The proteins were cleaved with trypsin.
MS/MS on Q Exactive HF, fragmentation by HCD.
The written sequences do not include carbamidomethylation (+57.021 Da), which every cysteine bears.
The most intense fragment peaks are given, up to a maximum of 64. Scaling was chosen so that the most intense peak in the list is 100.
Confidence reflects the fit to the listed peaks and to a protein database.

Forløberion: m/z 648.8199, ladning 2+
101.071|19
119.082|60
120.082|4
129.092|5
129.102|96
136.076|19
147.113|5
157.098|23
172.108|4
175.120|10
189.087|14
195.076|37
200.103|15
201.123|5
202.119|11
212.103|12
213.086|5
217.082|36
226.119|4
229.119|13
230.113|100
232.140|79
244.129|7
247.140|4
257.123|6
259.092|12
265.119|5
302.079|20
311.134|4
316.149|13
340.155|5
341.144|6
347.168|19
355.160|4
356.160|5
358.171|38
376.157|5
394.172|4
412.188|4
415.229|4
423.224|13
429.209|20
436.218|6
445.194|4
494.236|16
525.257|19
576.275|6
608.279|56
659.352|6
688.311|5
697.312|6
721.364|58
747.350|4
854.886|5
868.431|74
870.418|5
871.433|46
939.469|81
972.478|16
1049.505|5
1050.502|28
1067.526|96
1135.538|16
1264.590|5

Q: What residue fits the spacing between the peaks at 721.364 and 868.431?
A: Here the gap is 147.067, a match for phenylalanine (F) with its residue mass of 147.068.

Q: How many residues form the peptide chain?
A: Residues: 11.

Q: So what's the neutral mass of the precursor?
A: (m/z − 1.00728) × 2 = 1295.625 Da.

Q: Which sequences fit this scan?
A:
  TQQAFINFN[+0.9840]GR - 0.99

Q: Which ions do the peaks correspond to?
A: 175.120 -> y1, 232.140 -> y2, 347.168 -> y3, 494.236 -> y4, 608.279 -> y5, 721.364 -> y6, 868.431 -> y7, 939.469 -> y8, 1067.526 -> y9, 230.113 -> b2, 358.171 -> b3, 429.209 -> b4, 576.275 -> b5, 1050.502 -> y9-NH3, 212.103 -> b2-H2O, 213.086 -> b2-NH3, 341.144 -> b3-NH3, 202.119 -> a2, 172.108 -> internal QA-CO, 200.103 -> internal QA, 257.123 -> internal QQ, 101.071 -> imm(Q), 120.082 -> imm(F)